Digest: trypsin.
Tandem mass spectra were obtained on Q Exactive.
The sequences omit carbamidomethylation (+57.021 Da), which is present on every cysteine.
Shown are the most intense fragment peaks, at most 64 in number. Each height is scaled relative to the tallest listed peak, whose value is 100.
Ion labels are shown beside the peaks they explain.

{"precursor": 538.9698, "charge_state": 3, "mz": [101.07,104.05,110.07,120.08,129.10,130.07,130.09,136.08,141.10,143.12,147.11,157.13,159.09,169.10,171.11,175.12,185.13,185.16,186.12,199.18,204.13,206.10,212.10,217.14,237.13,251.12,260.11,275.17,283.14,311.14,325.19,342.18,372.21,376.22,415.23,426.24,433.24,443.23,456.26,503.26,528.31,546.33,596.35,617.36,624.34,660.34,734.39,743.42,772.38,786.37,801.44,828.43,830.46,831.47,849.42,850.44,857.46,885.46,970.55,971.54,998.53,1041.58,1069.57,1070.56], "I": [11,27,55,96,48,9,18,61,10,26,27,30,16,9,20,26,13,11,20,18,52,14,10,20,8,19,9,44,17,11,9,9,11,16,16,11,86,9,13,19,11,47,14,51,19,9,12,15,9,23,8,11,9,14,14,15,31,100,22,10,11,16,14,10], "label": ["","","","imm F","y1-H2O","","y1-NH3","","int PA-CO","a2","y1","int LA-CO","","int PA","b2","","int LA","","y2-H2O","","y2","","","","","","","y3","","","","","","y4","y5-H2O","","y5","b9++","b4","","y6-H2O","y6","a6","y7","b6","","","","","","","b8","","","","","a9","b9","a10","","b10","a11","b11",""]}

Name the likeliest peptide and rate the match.
LGERPAFGGLAIGTAGK
Estimated confidence: near certain, 99%

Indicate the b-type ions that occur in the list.
b2, b4, b6, b8, b9, b10 and b11.